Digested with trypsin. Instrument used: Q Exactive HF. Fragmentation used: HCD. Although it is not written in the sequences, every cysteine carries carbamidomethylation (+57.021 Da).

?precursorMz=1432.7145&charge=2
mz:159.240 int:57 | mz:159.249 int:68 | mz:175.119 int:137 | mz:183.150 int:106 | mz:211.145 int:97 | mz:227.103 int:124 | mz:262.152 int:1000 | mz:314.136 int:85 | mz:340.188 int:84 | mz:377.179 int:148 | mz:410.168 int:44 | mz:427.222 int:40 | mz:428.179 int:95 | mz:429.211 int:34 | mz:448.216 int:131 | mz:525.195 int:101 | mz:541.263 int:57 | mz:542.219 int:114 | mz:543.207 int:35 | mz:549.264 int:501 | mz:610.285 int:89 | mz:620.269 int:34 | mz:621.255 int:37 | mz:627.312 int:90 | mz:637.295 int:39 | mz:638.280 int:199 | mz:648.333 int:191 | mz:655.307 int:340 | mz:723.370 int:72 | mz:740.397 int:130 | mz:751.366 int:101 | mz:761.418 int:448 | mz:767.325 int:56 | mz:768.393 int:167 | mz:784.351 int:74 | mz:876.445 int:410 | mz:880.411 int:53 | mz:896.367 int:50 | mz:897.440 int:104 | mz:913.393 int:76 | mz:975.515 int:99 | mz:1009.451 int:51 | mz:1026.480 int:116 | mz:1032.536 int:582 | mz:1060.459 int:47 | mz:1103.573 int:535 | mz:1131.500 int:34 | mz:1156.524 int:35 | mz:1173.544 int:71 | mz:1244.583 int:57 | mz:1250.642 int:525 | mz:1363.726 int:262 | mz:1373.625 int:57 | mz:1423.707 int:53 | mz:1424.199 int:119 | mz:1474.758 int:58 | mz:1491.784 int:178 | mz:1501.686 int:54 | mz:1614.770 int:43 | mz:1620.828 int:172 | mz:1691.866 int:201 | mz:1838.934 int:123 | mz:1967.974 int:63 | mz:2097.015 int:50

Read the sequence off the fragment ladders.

The precursor has m/z 1432.7145 and charge 2+, which gives a neutral mass of 2863.414 Da.

Take water plus a proton (19.018) as the start and read the y series from the C-terminus:
y1 175.119: +156.101 = R
y2 262.152: +87.033 = S
y3 377.179: +115.027 = D
y4 448.216: +71.037 = A
y5 549.264: +101.048 = T
y6 648.333: +99.069 = V
y7 761.418: +113.085 = L/I
y8 876.445: +115.027 = D
y9 975.515: +99.070 = V
y10 1032.536: +57.021 = G
y11 1103.573: +71.037 = A
y12 1250.642: +147.069 = F
y13 1363.726: +113.084 = L/I
y14 1491.784: +128.058 = Q
y15 1620.828: +129.044 = E
y16 1691.866: +71.038 = A
y17 1838.934: +147.068 = F
y18 1967.974: +129.040 = E
y19 2097.015: +129.041 = E
Remainder from the last y ion to MH+: 767.41 = unidentified residues

b ions, from the N-terminus, starting at a proton (1.007):
b2 211.145: +210.138 = perhaps L/I + P (order unknown)
b3 340.188: +129.043 = E
b4 427.222: +87.034 = S
b5 541.263: +114.041 = N
b6 655.307: +114.044 = N
b7 768.393: +113.086 = L/I
b8 897.440: +129.047 = E
b9 1026.480: +129.040 = E
b10 1173.544: +147.064 = F
b11 1244.583: +71.039 = A
b12 1373.625: +129.042 = E
b13 1501.686: +128.061 = Q
b14 1614.770: +113.084 = L/I

Sequence with mass gaps: [210.138 Da]ESNNLEEFAEQLFAGVDLVTADSR. Leu and Ile weigh the same, so both are written L.

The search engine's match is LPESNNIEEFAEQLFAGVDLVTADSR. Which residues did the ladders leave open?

- LP: calculated 210.137, observed 210.138
The whole peptide comes to 2863.388 Da, against 2863.414 measured.

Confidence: very high
Assignments: 175.119 -> y1+, 183.150 -> a2+, 211.145 -> b2+, 227.103 -> internal PE, 262.152 -> y2+, 314.136 -> internal PES, 340.188 -> b3+, 377.179 -> y3+, 427.222 -> b4+, 428.179 -> internal PESN, 429.211 -> internal SNNI, 448.216 -> y4+, 541.263 -> b5+, 542.219 -> internal PESNN, 549.264 -> y5+, 627.312 -> a6+, 637.295 -> b6-H2O+, 638.280 -> b6-NH3+, 648.333 -> y6+, 655.307 -> b6+, 740.397 -> a7+, 751.366 -> b7-NH3+, 761.418 -> y7+, 768.393 -> b7+, 876.445 -> y8+, 880.411 -> b8-NH3+, 897.440 -> b8+, 975.515 -> y9+, 1009.451 -> b9-NH3+, 1026.480 -> b9+, 1032.536 -> y10+, 1103.573 -> y11+, 1156.524 -> b10-NH3+, 1173.544 -> b10+, 1244.583 -> b11+, 1250.642 -> y12+, 1363.726 -> y13+, 1373.625 -> b12+, 1423.707 -> p-H2O++, 1424.199 -> p-NH3++, 1474.758 -> y14-NH3+, 1491.784 -> y14+, 1501.686 -> b13+, 1614.770 -> b14+, 1620.828 -> y15+, 1691.866 -> y16+, 1838.934 -> y17+, 1967.974 -> y18+, 2097.015 -> y19+